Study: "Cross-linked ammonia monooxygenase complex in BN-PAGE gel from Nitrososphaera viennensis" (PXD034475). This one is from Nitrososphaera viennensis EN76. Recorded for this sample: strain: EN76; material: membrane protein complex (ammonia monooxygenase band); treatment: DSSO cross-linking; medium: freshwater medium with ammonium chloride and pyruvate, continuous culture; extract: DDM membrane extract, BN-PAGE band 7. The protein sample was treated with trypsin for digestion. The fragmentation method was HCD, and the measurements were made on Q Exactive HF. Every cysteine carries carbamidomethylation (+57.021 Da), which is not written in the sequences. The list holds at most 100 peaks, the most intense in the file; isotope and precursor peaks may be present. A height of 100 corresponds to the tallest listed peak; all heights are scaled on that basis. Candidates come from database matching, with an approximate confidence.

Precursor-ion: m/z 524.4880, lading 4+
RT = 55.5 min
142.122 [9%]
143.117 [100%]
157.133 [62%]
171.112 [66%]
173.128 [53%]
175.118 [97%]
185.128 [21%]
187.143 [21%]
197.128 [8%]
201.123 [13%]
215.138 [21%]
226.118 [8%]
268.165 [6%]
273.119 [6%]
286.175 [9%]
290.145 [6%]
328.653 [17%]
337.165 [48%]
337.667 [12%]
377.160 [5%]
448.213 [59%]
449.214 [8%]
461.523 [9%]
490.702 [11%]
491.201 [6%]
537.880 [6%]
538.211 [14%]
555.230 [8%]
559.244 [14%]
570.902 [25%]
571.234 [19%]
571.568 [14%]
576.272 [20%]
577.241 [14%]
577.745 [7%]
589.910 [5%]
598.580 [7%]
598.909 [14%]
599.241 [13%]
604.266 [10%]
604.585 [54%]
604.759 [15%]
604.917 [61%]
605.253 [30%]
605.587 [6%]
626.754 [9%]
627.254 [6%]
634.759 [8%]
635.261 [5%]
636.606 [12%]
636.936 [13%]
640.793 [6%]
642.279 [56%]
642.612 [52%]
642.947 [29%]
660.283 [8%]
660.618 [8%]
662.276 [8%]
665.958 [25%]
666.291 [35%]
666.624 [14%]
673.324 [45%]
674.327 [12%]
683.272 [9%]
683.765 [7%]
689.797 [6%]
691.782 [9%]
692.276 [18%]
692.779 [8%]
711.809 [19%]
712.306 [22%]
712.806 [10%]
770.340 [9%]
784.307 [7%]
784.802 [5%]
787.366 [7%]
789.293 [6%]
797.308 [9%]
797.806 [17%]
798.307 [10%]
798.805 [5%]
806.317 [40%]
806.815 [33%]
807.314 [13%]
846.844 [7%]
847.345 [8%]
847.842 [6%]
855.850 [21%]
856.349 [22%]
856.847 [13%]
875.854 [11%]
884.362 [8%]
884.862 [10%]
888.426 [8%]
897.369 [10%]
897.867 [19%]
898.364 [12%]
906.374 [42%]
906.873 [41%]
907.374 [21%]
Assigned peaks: 175.118 = y1 +R; 290.145 = y2 +D; 448.213 = y4 +GT; 576.272 = y5 +Q; 673.324 = y6 +P; 337.165 = y6++; 787.366 = y7 +N; 634.759 = y11++; 691.782 = y12++ +N; 806.317 = y14++ +ND; 855.850 = y15++ +V; 906.374 = y16++ +T; 171.112 = b2 +VA; 273.119 = y2-NH3; 559.244 = y5-NH3; 328.653 = y6-NH3++; 770.340 = y7-NH3; 683.272 = y12-NH3++; 797.308 = y14-H2O++; 797.806 = y14-NH3++; 846.844 = y15-H2O++; 897.369 = y16-H2O++; 897.867 = y16-NH3++; 143.117 = a2; 157.133 = AI-CO internal; 173.128 = TV-CO internal; 185.128 = AI internal; 187.143 = IT-CO internal; 197.128 = IT-H2O internal; 201.123 = TV internal; 215.138 = IT internal; 226.118 = PQ internal; 268.165 = AIT-H2O internal; 286.175 = AIT internal; 337.667 = y6++ iso1; 449.214 = y4 iso1; 635.261 = y11++ iso1; 674.327 = y6 iso1; 798.307 = y14-NH3++ iso1; 798.805 = y14-NH3++ iso2; 806.815 = y14++ iso1; 807.314 = y14++ iso2; 847.345 = y15-H2O++ iso1; 847.842 = y15-H2O++ iso2; 856.349 = y15++ iso1; 856.847 = y15++ iso2; 898.364 = y16-NH3++ iso1; 906.873 = y16++ iso1; 907.374 = y16++ iso2
Likeliest peptide: VAITVNDNDLNTNPQGTDR with a calcium ion in place of two protons (+37.947 Da); the site is not settled
How sure: probable
Protein match: Uncharacterized protein (NVIE_016740, A0A060HS03); Taxon: Nitrososphaera viennensis; Precursor neutral mass: 2093.923 Da